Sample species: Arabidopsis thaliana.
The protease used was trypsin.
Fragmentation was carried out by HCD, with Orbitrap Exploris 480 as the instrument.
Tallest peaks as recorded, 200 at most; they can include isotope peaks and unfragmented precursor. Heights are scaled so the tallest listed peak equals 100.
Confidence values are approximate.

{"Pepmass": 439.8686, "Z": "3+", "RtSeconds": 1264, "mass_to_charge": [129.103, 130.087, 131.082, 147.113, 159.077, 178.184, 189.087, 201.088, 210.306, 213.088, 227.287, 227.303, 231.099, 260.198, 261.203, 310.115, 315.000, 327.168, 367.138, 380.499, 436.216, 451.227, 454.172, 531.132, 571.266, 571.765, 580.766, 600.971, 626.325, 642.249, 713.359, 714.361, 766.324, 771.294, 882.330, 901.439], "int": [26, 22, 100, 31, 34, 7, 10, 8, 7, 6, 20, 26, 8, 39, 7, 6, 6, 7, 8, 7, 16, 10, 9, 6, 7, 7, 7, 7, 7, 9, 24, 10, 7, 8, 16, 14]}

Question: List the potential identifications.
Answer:
1. SAEESTSGHGDIK (prob. 99%)

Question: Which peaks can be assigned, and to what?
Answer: y1-18 at 129.103, y1-17 at 130.087, a2 at 131.082, y1 at 147.113, b2 at 159.077, int. ST at 189.087, int. AE at 201.088, y2 at 260.198, y2 13C at 261.203, int. HGD at 310.115, int. GHGD at 367.138, y9(2+) at 451.227, y11-18(2+) at 571.266, y11-18(2+) 13C at 571.765, y6 at 626.325, y7 at 713.359, y7 13C at 714.361, y9 at 901.439